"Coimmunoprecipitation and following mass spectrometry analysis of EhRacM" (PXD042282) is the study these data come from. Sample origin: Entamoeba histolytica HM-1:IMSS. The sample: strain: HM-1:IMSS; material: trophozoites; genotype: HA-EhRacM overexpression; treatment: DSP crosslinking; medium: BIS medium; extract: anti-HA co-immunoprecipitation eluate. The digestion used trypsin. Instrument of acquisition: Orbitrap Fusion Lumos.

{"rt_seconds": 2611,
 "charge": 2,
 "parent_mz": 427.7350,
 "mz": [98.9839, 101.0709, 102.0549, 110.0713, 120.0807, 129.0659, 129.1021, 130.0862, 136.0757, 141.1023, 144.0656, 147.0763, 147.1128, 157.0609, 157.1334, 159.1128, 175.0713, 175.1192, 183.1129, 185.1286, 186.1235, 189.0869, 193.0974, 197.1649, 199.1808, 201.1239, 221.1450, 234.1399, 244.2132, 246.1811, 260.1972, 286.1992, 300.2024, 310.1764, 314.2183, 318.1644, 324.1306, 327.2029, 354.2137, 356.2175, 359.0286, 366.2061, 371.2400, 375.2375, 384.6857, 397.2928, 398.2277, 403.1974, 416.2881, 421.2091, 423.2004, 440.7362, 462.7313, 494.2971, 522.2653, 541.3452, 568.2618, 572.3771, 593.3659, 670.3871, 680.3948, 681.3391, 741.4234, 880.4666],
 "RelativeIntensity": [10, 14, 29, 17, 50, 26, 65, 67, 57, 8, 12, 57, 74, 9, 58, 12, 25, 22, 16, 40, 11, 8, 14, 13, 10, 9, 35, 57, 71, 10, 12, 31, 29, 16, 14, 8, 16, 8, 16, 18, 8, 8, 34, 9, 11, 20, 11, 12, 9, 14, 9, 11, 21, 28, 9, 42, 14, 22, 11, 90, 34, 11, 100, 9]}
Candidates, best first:
- SSSVSFIK (confidence 99%)
Formula: C38H63N9O13
Monoisotopic mass: 853.4545 Da
Mass error: +1.1 ppm
Explained intensity: 27%
Bonds covered: 5 of 7
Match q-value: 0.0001
Protein's organism: Entamoeba histolytica
What each peak is: 120.0807 = F immonium | 129.1021 = y1-18 | 130.0862 = y1-17 | 147.0763 = a2 | 147.1128 = y1 | 157.0609 = b2-18 | 175.0713 = b2 | 260.1972 = y2 | 421.2091 = internal SVSF | 494.2971 = y4 | 593.3659 = y5 | 680.3948 = y6
Probably mixed in: IAEGLPVR (2+, m/z 427.76): 175.1192 = y1 | 185.1286 = b2 | 371.2400 = y3 | 541.3452 = y5 | 670.3871 = y6 | 741.4234 = y7